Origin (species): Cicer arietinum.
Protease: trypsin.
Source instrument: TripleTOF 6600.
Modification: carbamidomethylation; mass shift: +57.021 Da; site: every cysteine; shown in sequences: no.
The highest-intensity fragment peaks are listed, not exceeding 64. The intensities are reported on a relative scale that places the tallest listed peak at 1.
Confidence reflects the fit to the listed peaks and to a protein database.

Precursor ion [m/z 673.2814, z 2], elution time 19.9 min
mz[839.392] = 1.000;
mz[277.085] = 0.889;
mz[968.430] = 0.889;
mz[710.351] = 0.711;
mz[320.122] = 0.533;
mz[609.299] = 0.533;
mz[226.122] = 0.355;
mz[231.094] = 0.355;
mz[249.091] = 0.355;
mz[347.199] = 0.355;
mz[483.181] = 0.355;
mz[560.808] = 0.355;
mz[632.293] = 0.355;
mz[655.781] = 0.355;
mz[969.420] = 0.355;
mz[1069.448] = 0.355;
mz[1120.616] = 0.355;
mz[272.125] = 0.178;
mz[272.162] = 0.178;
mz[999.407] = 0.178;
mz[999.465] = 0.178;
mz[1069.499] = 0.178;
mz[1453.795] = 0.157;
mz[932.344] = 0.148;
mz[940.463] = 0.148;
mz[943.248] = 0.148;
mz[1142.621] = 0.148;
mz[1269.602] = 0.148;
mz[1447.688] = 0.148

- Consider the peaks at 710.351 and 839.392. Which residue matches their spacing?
  With a residue mass of 129.043, glutamate (E) matches the gap of 129.041.

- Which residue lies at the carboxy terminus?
  Arginine, symbol R.

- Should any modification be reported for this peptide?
  Yes, it has oxidation on M1.

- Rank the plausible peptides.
  M[Oxidation]ETEETFDATR
Reliability: 0.99

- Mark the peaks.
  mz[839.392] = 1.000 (y7);
mz[277.085] = 0.889 (b2);
mz[968.430] = 0.889 (y8);
mz[710.351] = 0.711 (y6);
mz[320.122] = 0.533 (?);
mz[609.299] = 0.533 (y5);
mz[226.122] = 0.355 (?);
mz[231.094] = 0.355 (?);
mz[249.091] = 0.355 (a2);
mz[347.199] = 0.355 (y3);
mz[483.181] = 0.355 (?);
mz[560.808] = 0.355 (?);
mz[632.293] = 0.355 (?);
mz[655.781] = 0.355 (?);
mz[969.420] = 0.355 (?);
mz[1069.448] = 0.355 (?);
mz[1120.616] = 0.355 (?);
mz[272.125] = 0.178 (?);
mz[272.162] = 0.178 (?);
mz[999.407] = 0.178 (?);
mz[999.465] = 0.178 (?);
mz[1069.499] = 0.178 (y9);
mz[1453.795] = 0.157 (?);
mz[932.344] = 0.148 (?);
mz[940.463] = 0.148 (?);
mz[943.248] = 0.148 (?);
mz[1142.621] = 0.148 (?);
mz[1269.602] = 0.148 (?);
mz[1447.688] = 0.148 (?)

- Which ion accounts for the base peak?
  The signal at m/z 839.392 is annotated y7: the last 7 residues (ETFDATR), charge 1+.